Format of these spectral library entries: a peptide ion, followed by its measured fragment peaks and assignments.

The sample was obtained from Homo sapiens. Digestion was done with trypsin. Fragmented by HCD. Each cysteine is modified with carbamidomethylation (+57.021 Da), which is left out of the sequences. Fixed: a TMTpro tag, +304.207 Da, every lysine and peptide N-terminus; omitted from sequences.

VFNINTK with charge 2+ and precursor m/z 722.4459
110.071  100%
120.081  24% (imm(F))
171.076  7%
175.119  12%
185.055  13%
189.087  11%
199.071  13%
205.097  8%
217.082  15%
223.155  11%
227.066  9%
230.171  37%
232.178  7%
233.180  16%
245.076  20%
251.150  9%
305.215  40% (whole tag)
323.226  15%
376.288  27% (a1)
388.288  11%
404.284  48% (b1)
418.298  9%
420.244  8%
451.321  64% (y1)
509.269  11%
518.325  14%
522.358  8%
544.786  24%
551.351  15% (b2)
552.367  21% (y2)
564.405  36%
583.302  8%
583.837  24%
584.340  26%
604.322  24%
618.320  57%
619.356  33%
619.858  40%
653.856  14%
665.395  39% (b3)
666.409  36% (y3)
667.854  38%
675.897  15%
676.400  23%
677.489  16%
718.379  21%
732.375  94%
744.927  11%
750.485  10% (a4)
778.478  18% (b4)
779.491  14% (y4)
788.915  11%
814.547  10%
892.523  12% (b5)
893.532  15% (y5)
1040.603  17% (y6)
1167.673  7%
1235.632  8%
1237.708  9%
1238.706  14%
1282.753  11%
1283.753  17%
1286.760  19%
1287.763  25%
Match probability: 99%

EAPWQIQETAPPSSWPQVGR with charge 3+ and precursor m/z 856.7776
110.071  23%
120.081  7%
159.091  13% (imm(W))
175.119  10% (y1)
226.118  6% (int(PQ))
232.140  8% (y2)
241.082  8%
242.150  13% (int(QI))
258.108  11% (int(QE))
284.140  9% (int(PW))
301.678  15%
305.216  6% (whole tag)
323.135  8%
324.118  6%
341.146  15%
381.222  6%
394.718  14%
403.230  6%
412.199  14% (int(PWQ))
434.258  21% (b1)
458.747  12%
502.760  14%
505.295  84% (b2)
507.763  6%
527.261  6%
531.271  8%
539.290  10% (y5-NH3)
544.279  15%
553.284  18%
555.787  19% (y10²⁺)
556.321  18% (y5)
591.343  6%
600.821  9%
602.348  13% (b3)
609.825  6%
631.376  38%
742.400  7% (y6)
760.433  9% (a4)
787.428  8%
788.428  33% (b4)
805.454  5%
829.432  6% (y7)
830.433  7%
867.454  19%
888.491  7% (a5)
889.494  7% (a5+i)
916.484  54% (b5)
1013.515  17% (y9)
1014.518  22%
1029.571  19% (b6)
1030.573  19% (b6+i)
1074.543  7%
1093.551  10% (y10-NH3)
1094.548  10% (y10-NH3+i)
1110.567  70% (y10)
1111.570  100%
1173.608  6%
1181.604  6% (y11)
1182.608  9% (y11+i)
1283.654  10%
1286.689  6%
1412.696  6%
1552.775  6%
1553.773  8%
Match probability: 99%

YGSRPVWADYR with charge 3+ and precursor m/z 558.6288
110.071  12%
112.087  7% (imm(R-NH3))
115.087  6%
116.070  4%
120.081  29%
136.075  26% (imm(Y))
158.092  9% (y1-NH3)
159.091  9% (imm(W))
169.133  5%
175.119  27% (y1)
197.128  3%
206.092  7%
230.171  4%
240.097  3%
251.102  2%
305.215  6% (whole tag)
321.155  9% (y2-NH3)
323.225  2%
334.189  2%
338.182  100% (y2)
376.253  11%
384.720  2% (b4²⁺)
406.264  5%
451.320  16%
468.279  4% (b1)
525.301  2% (b2)
537.303  4%
538.307  5%
539.315  15%
548.299  3%
556.342  3%
580.363  5%
606.327  2%
624.336  3%
629.358  2%
633.358  4%
667.378  14%
668.851  7% (b9²⁺)
669.353  20%
710.323  6% (y5)
751.405  5% (b4-NH3)
752.402  6%
757.372  6%
757.869  8%
759.376  7%
767.437  2%
768.442  6%
795.433  8%
882.437  6%
906.444  9% (y7)
907.447  12%
1104.575  3%
1105.578  3%
1108.575  3%
1109.589  3%
1159.535  2%
1165.565  2%
1175.561  6%
1176.560  13%
1177.560  14%
1180.570  11%
1181.575  12%
1189.573  2% (y10-NH3)
1190.574  5%
Match probability: 99%

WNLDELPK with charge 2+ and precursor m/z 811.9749
110.071  21%
115.087  7%
120.081  7%
136.075  13%
155.081  13%
175.119  11%
212.103  21%
230.171  14%
231.097  15%
233.181  8%
243.109  11%
243.133  9%
269.124  41%
295.139  7%
305.215  21% (whole tag)
312.166  46%
323.134  10%
326.145  9%
335.135  13%
340.161  73%
352.161  7%
380.156  43%
388.287  8%
398.167  11%
413.214  8%
418.300  7%
423.198  54%
424.182  8%
441.209  26%
451.192  15%
451.321  22% (y1)
455.186  10%
463.301  12% (a1)
491.295  15% (b1)
506.235  13%
524.245  15%
526.220  6%
534.229  34%
542.256  20%
548.373  100% (y2)
552.240  62%
570.250  82%
605.337  15% (b2)
637.328  8%
655.339  25%
661.457  12% (y3)
665.325  15%
681.281  8%
683.334  25%
690.426  8% (a3)
699.292  9%
718.421  10% (b3)
784.381  7%
790.500  7% (y4)
794.366  10%
833.448  29% (b4)
905.526  8% (y5)
962.490  42% (b5)
1047.581  7% (a6)
1075.575  25% (b6)
1461.799  11%
1462.794  15%
1465.805  7%
1467.814  10%
Match probability: 99%

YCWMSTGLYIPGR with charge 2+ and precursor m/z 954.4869
110.071  100%
112.087  11% (imm(R-NH3))
116.071  10%
120.081  48%
136.076  53% (imm(Y))
155.081  11%
158.093  15% (y1-NH3)
159.092  26% (imm(W))
167.082  10%
175.119  87% (y1)
226.119  10%
227.757  16%
230.172  59%
232.178  15%
233.181  22%
272.172  34%
288.203  43%
305.215  78% (whole tag)
312.168  21% (y3-NH3)
329.193  62% (y3)
376.290  18%
388.289  21%
390.306  13%
404.284  43%
418.300  33%
420.245  11%
423.234  11%
440.285  23% (a1)
442.277  20% (y4)
451.322  100%
468.278  40% (b1)
503.352  24%
531.387  18%
548.376  17%
566.348  17%
572.220  11%
586.764  11%
619.305  14%
628.307  20% (b2)
637.387  14%
652.304  22%
684.334  11%
733.349  22%
775.448  12% (y7)
780.365  10%
814.392  21% (b3)
876.487  12% (y8)
945.433  14% (b4)
963.524  11% (y9)
981.517  19%
1094.573  19% (y10)
1108.595  11%
1190.539  15% (b7)
1280.636  15% (y11)
1303.615  13% (b8)
1440.671  27% (y12)
1603.741  12%
1678.802  11%
1734.817  12%
1745.821  21%
1746.811  63%
1747.812  79%
1750.823  54%
1751.824  70%
Match probability: 90%

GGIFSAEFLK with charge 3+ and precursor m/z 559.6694
110.071  17%
120.081  100% (imm(F))
136.076  4%
159.076  6% (int(SA))
175.119  3%
201.087  8% (int(AE))
201.123  3%
217.097  12% (int(FS-H2O))
227.751  5%
230.172  9%
233.165  5%
233.183  3%
235.108  2% (int(FS))
241.082  2%
249.124  4% (int(EF-CO))
277.119  2% (int(EF))
288.119  2% (int(SAE))
305.215  9% (whole tag)
321.682  2%
323.227  3%
324.223  2%
340.210  3%
362.241  2% (b1)
374.720  18%
383.726  4%
388.290  6%
396.244  2%
410.240  3%
418.300  4%
419.260  15% (b2)
436.256  3%
450.320  3%
451.322  75% (y1)
504.350  10% (a3)
522.358  2%
531.339  2%
532.344  61% (b3)
537.339  2%
546.358  3%
550.391  3%
562.354  3%
564.406  36% (y2)
603.381  19%
647.446  4%
650.374  2%
651.419  4% (a4)
664.365  3%
673.430  2%
674.427  2%
679.411  24% (b4)
692.441  2%
711.474  13% (y3)
716.465  9%
730.479  4%
738.456  2%
748.435  27% (b5-H2O)
766.444  15% (b5)
771.426  2%
819.470  4% (b6-H2O)
837.479  11% (b6)
840.519  3% (y4)
849.506  5%
938.528  2% (a7)
966.521  20% (b7)
Match probability: 99%